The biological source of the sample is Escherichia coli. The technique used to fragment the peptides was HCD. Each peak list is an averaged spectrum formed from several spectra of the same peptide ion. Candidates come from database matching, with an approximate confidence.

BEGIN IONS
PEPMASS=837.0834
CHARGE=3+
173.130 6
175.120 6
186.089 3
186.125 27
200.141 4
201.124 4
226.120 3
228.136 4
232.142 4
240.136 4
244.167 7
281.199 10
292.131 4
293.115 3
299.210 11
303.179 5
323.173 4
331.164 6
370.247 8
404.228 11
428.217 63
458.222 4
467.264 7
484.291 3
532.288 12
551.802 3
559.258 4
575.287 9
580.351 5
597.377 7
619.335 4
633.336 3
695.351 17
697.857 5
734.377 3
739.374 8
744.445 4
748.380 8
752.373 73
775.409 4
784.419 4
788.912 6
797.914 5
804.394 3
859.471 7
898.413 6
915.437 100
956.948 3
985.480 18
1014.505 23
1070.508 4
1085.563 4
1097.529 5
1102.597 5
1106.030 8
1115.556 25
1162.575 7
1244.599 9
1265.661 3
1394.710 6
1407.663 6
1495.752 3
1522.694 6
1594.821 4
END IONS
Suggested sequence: GKIANLFDKDYETVYGYQTAGR (prob. 0.99)
Modified residues: none
Molecular formula: C113H169N29O36
Theoretical neutral mass: 2508.2285 Da
Source protein: Vitamin B12 transporter BtuB (btuB, P06129)
Protein positions: 583-604
Order taken from the database: G1-K2
Interpreted peaks:
| m/z | ion |
|---|---|
| 173.130 | internal TV-CO |
| 175.120 | y1 |
| 186.089 | internal AN |
| 186.125 | b2 |
| 200.141 | internal NL-CO |
| 201.124 | internal TV |
| 228.136 | internal NL |
| 232.142 | y2 |
| 281.199 | b3-H2O |
| 292.131 | internal YQ |
| 293.115 | internal YE |
| 299.210 | b3 |
| 303.179 | y3 |
| 370.247 | b4 |
| 404.228 | y4 |
| 458.222 | y8 2+ |
| 467.264 | b5-NH3 |
| 484.291 | b5 |
| 532.288 | y5 |
| 551.802 | b10 2+ |
| 580.351 | b6-NH3 |
| 597.377 | b6 |
| 633.336 | b11 2+ |
| 695.351 | y6 |
| 697.857 | b12 2+ |
| 739.374 | b13-H2O 2+ |
| 744.445 | b7 |
| 748.380 | b13 2+ |
| 752.373 | y7 |
| 788.912 | b14-H2O 2+ |
| 797.914 | b14 2+ |
| 859.471 | b8 |
| 898.413 | y8-NH3 |
| 915.437 | y8 |
| 956.948 | y16 2+ |
| 1014.505 | y9 |
| 1070.508 | y18 2+ |
| 1085.563 | b10-NH3 |
| 1102.597 | b10 |
| 1106.030 | y19 2+ |
| 1115.556 | y10 |
| 1162.575 | y20 2+ |
| 1244.599 | y11 |
| 1265.661 | b11 |
| 1394.710 | b12 |
| 1407.663 | y12 |
| 1495.752 | b13 |
| 1522.694 | y13 |
| 1594.821 | b14 |